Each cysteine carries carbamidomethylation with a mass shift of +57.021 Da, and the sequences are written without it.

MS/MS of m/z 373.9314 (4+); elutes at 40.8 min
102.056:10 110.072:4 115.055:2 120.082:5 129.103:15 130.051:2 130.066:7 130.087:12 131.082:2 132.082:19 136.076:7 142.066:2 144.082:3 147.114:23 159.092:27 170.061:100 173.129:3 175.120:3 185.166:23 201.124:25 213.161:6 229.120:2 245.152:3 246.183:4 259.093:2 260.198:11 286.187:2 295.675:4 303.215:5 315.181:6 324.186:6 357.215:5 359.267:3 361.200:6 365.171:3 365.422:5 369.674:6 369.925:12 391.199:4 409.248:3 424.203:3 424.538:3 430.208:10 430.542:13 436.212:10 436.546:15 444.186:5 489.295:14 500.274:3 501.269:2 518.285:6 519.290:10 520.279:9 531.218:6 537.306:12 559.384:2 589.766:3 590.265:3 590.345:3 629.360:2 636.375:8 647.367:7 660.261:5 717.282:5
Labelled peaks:
y1 +K: 147.11
y2 +R: 303.22
y3 +W: 489.30
y3++: 245.15
y4 +T: 590.35
y4++: 295.68
y5 +G: 647.37
y5++: 324.19
y11+++: 436.21
y1-H2O: 129.10
y1-NH3: 130.09
y2-NH3: 286.19
y5-H2O: 629.36
y5-H2O++: 315.18
prec-NH3++++: 369.67
GDRD internal: 444.19
imm(E): 102.06
imm(W): 159.09
y11+++ M+1: 436.55
Interpretation: WGDRDSEGTWRK
ID confidence: 99%
Mods: none
Chemical formula: C64H93N21O21
Theoretical neutral mass: 1491.6855 Da
Cleavages seen: 6 of 11
Protein's organism: Homo sapiens
Residues the ladder does not order: G2-E7

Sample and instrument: Sample from Homo sapiens. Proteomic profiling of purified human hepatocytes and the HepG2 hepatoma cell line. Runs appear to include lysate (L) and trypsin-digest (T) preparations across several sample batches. Conditions of this sample: method: Q Exactive, LC-MS/MS. The proteins were cleaved with trypsin. The peptide ions were fragmented by HCD.